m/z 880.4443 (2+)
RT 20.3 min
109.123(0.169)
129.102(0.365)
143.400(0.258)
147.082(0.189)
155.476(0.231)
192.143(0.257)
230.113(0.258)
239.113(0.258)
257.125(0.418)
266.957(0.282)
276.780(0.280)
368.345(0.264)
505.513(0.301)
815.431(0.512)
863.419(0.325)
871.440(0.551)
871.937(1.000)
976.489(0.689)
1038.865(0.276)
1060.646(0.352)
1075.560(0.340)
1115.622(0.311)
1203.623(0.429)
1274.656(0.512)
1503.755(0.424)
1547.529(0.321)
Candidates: {"QQTQAQVDN(deam)AKVETAK": 0.70, "none of these": 0.30}
Observed mass: 1758.874 Da
Assigned peaks:
- y1-18, 129.102
- int QT, 230.113
- b2-18, 239.113
- b2, 257.125
- prec-18^2, 871.440
- prec-17^2, 871.937
- y9, 976.489
- y10, 1075.560
- y11, 1203.623
- y12, 1274.656
- y14, 1503.755

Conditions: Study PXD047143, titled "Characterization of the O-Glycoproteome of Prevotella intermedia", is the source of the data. The sample analysed here came from Prevotella intermedia ATCC 25611 = DSM 20706. Cells lysed and fractionated; SDS-PAGE into 12 gel segments, in-gel trypsin digestion; Dionex UHPLC with Orbitrap Fusion Lumos, FAIMS, HCD/CID/ETD/EThcD. Conditions of this sample: strain: ATCC 25611. The protease used was trypsin. Acquisition was done on Orbitrap Fusion Lumos.